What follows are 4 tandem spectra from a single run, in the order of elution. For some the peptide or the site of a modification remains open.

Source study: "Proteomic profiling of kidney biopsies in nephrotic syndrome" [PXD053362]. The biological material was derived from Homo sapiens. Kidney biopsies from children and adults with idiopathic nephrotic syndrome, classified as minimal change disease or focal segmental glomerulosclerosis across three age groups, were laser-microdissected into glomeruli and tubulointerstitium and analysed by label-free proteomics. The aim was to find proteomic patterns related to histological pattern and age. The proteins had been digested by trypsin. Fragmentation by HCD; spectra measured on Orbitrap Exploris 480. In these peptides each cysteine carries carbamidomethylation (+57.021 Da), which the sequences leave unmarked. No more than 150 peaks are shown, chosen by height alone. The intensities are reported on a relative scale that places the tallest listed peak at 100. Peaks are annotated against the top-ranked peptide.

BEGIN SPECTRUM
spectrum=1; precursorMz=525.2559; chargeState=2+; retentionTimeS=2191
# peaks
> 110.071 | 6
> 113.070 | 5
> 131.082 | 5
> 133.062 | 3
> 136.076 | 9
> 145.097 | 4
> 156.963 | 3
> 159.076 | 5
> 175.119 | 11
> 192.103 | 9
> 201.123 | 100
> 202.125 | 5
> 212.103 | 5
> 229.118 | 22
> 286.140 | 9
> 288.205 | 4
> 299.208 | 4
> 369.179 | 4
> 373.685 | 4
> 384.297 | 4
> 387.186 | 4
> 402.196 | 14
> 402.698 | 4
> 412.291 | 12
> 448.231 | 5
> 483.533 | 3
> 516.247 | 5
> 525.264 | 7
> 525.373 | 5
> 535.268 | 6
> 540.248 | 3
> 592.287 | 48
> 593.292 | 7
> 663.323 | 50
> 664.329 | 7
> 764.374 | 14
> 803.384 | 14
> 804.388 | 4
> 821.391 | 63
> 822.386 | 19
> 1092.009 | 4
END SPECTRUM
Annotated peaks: 175.12 is y1, 288.21 is y2, 448.23 is y3, 535.27 is y4, 592.29 is y5, 663.32 is y6, 764.37 is y7, 821.39 is y8, 229.12 is b2, 286.14 is b3, 387.19 is b4, 373.69 is y7-H2O++, 803.38 is y8-H2O, 402.20 is y8-H2O++, 369.18 is b4-H2O, 201.12 is a2, 516.25 is precursor-H2O++, 131.08 is int GT-CO, 159.08 is int GT, 202.13 is a2 M+1, 402.70 is y8-H2O++ M+1, 593.29 is y5 M+1, 664.33 is y6 M+1, 804.39 is y8-H2O M+1
Matches:
1. DLGTAGSCLR, probability 99%
Explained intensity: 80% | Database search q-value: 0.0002 | Measured neutral mass: 1048.497 Da

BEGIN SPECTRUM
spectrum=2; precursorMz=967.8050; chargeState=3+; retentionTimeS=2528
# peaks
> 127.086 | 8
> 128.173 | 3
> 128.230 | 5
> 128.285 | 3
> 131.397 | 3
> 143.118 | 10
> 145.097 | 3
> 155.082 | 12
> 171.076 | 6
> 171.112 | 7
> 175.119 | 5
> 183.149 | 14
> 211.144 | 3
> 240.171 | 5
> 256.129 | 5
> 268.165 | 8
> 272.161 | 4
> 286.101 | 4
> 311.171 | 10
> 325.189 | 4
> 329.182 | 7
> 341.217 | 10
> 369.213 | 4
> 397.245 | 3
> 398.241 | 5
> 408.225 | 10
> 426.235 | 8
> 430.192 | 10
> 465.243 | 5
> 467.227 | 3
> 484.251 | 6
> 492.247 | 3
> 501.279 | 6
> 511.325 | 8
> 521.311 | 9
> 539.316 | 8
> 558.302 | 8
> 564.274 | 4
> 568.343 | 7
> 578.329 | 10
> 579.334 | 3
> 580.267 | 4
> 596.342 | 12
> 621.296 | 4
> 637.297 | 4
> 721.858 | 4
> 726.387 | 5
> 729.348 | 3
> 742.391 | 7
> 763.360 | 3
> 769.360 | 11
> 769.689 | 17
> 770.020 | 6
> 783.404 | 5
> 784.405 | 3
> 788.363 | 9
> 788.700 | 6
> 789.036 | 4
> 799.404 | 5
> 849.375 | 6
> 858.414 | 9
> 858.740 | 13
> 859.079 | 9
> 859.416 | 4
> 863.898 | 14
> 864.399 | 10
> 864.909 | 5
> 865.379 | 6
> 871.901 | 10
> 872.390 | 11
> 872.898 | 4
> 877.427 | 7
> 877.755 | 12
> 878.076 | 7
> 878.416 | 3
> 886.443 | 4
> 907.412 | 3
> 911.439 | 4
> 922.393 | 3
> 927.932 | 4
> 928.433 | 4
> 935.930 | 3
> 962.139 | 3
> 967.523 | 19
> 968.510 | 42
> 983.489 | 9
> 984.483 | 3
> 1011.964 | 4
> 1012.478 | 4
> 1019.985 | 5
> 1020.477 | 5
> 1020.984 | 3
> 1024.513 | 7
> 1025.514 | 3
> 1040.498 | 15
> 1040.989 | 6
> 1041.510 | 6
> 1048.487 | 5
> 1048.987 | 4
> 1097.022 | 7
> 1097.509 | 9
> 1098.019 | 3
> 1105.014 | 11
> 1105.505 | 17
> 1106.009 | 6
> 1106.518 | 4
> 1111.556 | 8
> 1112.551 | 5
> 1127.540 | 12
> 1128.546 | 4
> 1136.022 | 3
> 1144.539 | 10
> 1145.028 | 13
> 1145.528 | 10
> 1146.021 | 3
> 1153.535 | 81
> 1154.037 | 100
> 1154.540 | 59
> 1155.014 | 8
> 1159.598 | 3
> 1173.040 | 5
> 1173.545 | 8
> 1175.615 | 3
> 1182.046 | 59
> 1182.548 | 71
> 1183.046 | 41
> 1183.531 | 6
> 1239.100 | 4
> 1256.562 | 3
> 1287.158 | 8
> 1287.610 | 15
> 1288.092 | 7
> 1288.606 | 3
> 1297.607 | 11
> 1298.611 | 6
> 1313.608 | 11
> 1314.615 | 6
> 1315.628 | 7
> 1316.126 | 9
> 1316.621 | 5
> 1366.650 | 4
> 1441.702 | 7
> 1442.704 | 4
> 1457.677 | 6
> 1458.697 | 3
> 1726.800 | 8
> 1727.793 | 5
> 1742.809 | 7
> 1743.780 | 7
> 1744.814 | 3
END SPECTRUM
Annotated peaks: 175.12 is y1, 501.28 is y5, 558.30 is y6, 742.39 is y8, 799.40 is y9, 886.44 is y10, 983.49 is y11, 492.25 is y11++, 1127.54 is y13, 564.27 is y13++, 1313.61 is y15, 1441.70 is y16, 1726.80 is y19, 863.90 is y19++, 927.93 is y21++, 1019.99 is y23++, 1048.49 is y24++, 1105.01 is y25++, 1153.54 is y26++, 1182.05 is y27++, 1315.63 is y30++, 171.11 is b2, 272.16 is b3, 329.18 is b4, 426.24 is b5, 539.32 is b6, 596.34 is b7, 1175.62 is b14, 484.25 is y5-NH3, 1144.54 is y26-H2O++, 1173.04 is y27-H2O++, 311.17 is b4-H2O, 408.23 is b5-H2O, 521.31 is b6-H2O, 578.33 is b7-H2O, 143.12 is a2, 398.24 is a5, 511.33 is a6, 568.34 is a7, 127.09 is int GP-CO, 155.08 is int GP, 171.08 is int P(ox)G, 183.15 is int PI-CO, 211.14 is int PI, 256.13 is int TGP, 268.17 is int GPI, 286.10 is int P(ox)GD, 325.19 is int GPIG, 369.21 is int LTGP, 430.19 is int DKGE, 579.33 is b7-H2O M+1, 864.40 is y19++ M+1, 928.43 is y21++ M+1, 1048.99 is y24++ M+1, 1128.55 is y13 M+1, 1154.04 is y26++ M+1, 1154.54 is y26++ M+2, 1173.55 is y27-H2O++ M+1, 1182.55 is y27++ M+1, 1183.05 is y27++ M+2, 1314.62 is y15 M+1, 1316.13 is y30++ M+1, 1316.62 is y30++ M+2, 1442.70 is y16 M+1, 1727.79 is y19 M+1
Matches:
1. GLTGPIGPP(ox)GP(ox)AGAP(ox)GDKGESGPSGP(ox)AGPTGAR, probability 60%
2. GLTGPIGPP(ox)GP(ox)AGAP(ox)GDKGESGP(ox)SGPAGPTGAR, probability 5%
The peaks do not settle the modification site.
Measured neutral mass: 2900.393 Da

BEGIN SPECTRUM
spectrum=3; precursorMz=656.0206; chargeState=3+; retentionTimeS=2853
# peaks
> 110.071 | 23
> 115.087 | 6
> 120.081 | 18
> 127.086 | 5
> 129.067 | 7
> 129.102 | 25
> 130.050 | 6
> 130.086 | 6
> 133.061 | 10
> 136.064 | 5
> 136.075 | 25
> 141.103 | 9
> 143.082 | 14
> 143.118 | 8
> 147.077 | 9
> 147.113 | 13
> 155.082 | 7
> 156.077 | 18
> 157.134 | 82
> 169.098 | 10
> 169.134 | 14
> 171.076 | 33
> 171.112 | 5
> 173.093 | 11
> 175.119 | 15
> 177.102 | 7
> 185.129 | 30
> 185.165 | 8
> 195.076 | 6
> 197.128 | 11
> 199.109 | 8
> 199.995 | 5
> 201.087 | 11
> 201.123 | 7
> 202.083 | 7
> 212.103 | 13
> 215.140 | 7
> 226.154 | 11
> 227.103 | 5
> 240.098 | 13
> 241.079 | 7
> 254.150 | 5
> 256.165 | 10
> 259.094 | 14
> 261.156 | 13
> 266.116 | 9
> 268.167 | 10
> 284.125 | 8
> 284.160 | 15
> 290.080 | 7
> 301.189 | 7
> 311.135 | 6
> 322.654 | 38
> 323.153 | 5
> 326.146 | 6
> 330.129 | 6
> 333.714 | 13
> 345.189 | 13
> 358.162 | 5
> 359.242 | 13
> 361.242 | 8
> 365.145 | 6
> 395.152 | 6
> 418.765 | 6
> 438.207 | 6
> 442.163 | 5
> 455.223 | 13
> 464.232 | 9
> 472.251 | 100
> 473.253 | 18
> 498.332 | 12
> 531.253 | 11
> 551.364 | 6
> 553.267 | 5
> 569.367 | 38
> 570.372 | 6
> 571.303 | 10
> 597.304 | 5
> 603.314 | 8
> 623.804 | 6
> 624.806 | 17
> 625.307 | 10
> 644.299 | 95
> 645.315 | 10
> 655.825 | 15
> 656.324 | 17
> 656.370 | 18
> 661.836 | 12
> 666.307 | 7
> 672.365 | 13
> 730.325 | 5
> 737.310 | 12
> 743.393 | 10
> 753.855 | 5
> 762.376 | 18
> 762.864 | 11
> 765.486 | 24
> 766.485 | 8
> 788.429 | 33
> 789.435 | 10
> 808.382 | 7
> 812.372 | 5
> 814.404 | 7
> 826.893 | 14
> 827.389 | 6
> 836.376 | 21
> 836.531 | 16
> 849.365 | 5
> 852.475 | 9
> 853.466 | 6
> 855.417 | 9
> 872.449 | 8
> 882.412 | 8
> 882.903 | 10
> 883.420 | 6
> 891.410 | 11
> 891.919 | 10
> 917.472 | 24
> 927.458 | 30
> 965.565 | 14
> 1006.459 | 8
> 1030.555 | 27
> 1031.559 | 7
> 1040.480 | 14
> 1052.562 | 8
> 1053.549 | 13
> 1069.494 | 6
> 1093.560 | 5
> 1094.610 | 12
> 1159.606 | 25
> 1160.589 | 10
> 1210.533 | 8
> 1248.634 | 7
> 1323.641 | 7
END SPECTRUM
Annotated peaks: 147.11 is y1, 261.16 is y2, 472.25 is y4, 672.37 is y6, 872.45 is y8, 498.33 is b4, 569.37 is b5, 333.71 is b6++, 765.49 is b7, 836.53 is b8, 418.77 is b8++, 965.57 is b9, 1094.61 is b10, 129.10 is y1-H2O, 130.09 is y1-NH3, 455.22 is y4-NH3, 855.42 is y8-NH3, 254.15 is b2-H2O, 268.17 is int APV, 326.15 is int PNN, 330.13 is int AEE, 473.25 is y4 M+1, 570.37 is b5 M+1, 766.49 is b7 M+1
Matches:
1. EK(me)LIAPVAEEEATVPNNK, probability 45%
2. E(me)KLIAPVAEEEATVPNNK, probability 40%
The peaks do not settle the modification site.
Measured neutral mass: 1965.040 Da

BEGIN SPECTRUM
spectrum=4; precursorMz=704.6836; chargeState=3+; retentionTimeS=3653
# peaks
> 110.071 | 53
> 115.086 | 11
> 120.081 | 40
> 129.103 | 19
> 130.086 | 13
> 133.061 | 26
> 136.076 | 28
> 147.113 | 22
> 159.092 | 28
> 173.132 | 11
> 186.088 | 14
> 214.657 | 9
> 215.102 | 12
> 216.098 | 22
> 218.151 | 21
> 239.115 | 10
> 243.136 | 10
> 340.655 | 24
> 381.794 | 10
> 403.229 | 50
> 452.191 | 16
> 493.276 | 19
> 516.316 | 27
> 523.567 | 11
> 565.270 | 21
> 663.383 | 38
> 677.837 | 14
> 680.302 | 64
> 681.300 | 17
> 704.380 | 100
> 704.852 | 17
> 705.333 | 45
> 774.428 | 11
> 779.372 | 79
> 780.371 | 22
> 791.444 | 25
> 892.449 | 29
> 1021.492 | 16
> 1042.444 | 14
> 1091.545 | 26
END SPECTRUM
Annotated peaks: 147.11 is y1, 218.15 is y2, 403.23 is y4, 516.32 is y5, 663.38 is y6, 791.44 is y7, 1091.55 is y10, 680.30 is b6, 340.66 is b6++, 779.37 is b7, 892.45 is b8, 1021.49 is b9, 129.10 is y1-H2O, 130.09 is y1-NH3, 774.43 is y7-NH3, 186.09 is int NA, 243.14 is int IE, 110.07 is imm H, 120.08 is imm F, 681.30 is b6 M+1, 780.37 is b7 M+1
Matches:
1. GEHNIEVLEGNEQFINAAK, probability 99%
Explained intensity: 59% | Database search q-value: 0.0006 | Measured neutral mass: 2111.029 Da